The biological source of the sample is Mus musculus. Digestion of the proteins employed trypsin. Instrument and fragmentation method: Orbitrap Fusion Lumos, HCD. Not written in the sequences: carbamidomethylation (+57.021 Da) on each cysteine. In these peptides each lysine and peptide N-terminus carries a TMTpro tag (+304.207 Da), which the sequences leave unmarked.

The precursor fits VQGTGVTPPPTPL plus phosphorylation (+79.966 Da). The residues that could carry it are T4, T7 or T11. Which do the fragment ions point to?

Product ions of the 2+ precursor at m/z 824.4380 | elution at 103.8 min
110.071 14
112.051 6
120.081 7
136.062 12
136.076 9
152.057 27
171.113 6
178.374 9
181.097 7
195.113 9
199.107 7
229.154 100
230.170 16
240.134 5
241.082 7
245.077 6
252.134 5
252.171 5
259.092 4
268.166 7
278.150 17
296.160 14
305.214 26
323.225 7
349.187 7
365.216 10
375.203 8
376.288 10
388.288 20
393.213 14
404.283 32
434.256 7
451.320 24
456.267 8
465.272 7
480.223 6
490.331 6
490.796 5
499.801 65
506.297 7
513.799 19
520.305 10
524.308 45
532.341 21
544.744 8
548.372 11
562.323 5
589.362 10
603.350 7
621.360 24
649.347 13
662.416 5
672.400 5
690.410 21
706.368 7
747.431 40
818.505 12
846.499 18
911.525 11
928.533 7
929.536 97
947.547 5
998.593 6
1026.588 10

The modification is placed on T7, which gives VQGTGVT[Phospho]PPPTPL. b4 at 690.410, b5 at 747.431 and b6 at 846.499 can be explained by T7 but not by T4. ion(s): y5 at 524.308 and y6 at 621.360 | fits: T7 | does not fit: T11.

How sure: 0.99
Peak identities:
* 171.11 = internal PT-CO
* 181.10 = internal PT-H2O
* 195.11 = internal PP
* 199.11 = internal PT
* 229.15 = y2
* 278.15 = internal PPT-H2O
* 296.16 = internal PPT
* 305.21 = tag ion
* 376.29 = a1
* 393.21 = internal PPPT
* 404.28 = b1
* 506.30 = y5-H2O
* 524.31 = y5
* 532.34 = b2
* 589.36 = b3
* 603.35 = y6-H2O
* 621.36 = y6
* 662.42 = a4
* 672.40 = b4-H2O
* 690.41 = b4
* 747.43 = b5
* 818.51 = a6
* 846.50 = b6
* 929.54 = b7-H3PO4
* 1026.59 = b8-H3PO4